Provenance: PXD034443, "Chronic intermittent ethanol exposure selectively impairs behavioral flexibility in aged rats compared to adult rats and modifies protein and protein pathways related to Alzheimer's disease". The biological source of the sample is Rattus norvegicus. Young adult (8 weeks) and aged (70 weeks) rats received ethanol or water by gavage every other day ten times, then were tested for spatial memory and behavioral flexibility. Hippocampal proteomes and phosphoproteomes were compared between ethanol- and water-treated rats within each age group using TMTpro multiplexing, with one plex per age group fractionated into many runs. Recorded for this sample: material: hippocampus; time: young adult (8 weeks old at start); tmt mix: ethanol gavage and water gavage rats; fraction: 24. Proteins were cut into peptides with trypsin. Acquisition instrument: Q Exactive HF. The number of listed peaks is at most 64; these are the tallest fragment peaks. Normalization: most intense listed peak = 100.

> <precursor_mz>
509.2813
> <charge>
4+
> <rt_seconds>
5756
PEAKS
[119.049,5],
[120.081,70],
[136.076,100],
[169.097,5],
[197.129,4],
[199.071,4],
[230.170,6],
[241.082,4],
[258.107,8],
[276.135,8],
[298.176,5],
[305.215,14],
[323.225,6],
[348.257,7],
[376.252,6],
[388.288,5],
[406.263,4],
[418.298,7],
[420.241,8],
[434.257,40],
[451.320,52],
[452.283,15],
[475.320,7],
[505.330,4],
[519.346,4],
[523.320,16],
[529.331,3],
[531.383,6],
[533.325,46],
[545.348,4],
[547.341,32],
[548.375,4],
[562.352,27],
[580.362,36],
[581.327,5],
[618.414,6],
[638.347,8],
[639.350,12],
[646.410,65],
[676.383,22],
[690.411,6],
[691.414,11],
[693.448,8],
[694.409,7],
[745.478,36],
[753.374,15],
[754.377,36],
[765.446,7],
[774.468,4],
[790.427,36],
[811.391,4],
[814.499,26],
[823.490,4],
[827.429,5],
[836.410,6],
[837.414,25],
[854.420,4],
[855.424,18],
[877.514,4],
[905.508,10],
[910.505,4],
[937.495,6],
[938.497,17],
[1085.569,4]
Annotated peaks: y1 (451.320); y2 (580.362); y3 (693.448); b1 (434.257); b2 (547.341); b3 (676.383); b4 (790.427); b5 (937.495); y2-H2O (562.352); b2-H2O (529.331); a1 (406.263); a2 (519.346); F immonium (120.081); tag ion (305.215)
Top candidate: [+304.2071]-ELENFFQELEK[+304.2071] (secure)
Modified residues: a TMTpro tag on the N-terminus and a TMTpro tag on K11 | Error: -0.3 ppm | Share of listed intensity explained: 36% | Protein: Calretinin (Calb2, P47728) | Observed mass: 2033.096 Da